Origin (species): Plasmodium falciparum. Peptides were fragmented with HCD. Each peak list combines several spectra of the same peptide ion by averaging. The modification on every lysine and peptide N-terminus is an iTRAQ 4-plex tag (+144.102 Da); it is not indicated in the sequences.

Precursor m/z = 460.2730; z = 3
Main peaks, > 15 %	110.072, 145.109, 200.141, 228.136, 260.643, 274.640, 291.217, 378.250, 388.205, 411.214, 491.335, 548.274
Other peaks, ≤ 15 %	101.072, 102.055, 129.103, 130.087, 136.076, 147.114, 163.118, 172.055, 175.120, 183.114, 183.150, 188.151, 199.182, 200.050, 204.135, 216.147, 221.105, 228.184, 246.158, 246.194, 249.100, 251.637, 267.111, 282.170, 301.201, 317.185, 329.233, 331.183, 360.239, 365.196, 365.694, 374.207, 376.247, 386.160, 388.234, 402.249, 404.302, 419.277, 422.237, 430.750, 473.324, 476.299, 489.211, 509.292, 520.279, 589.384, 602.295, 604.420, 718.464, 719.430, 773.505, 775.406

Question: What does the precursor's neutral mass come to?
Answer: 1377.797 Da, calculated as (m/z − 1.00728) × 3.

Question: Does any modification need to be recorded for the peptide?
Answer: The answer is no.

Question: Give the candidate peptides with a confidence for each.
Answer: HEHINILSK 99%

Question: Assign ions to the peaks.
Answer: {"291.217": "y1 +K", "378.250": "y2 +S", "491.335": "y3 +L", "604.420": "y4 +I", "718.464": "y5 +N", "282.170": "b1 +H", "411.214": "b2 +E", "548.274": "b3 +H", "274.640": "b3²⁺", "331.183": "b4²⁺ +I", "775.406": "b5 +N", "388.205": "b5²⁺", "360.239": "y2-H2O", "473.324": "y3-H2O", "476.299": "y7-NH3²⁺", "520.279": "a3", "200.141": "internal IN-CO", "228.136": "internal IN", "249.100": "internal EH-H2O", "267.111": "internal EH", "365.196": "internal HIN", "102.055": "immonium E", "110.072": "immonium H", "145.109": "cleaved tag"}

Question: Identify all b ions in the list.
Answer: b1, b2, b3, b4 and b5.

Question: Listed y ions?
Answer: y1, y2, y3, y4 and y5.

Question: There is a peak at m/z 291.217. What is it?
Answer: mz=291.217; ion=y1; description=the last residue (K), charge 1+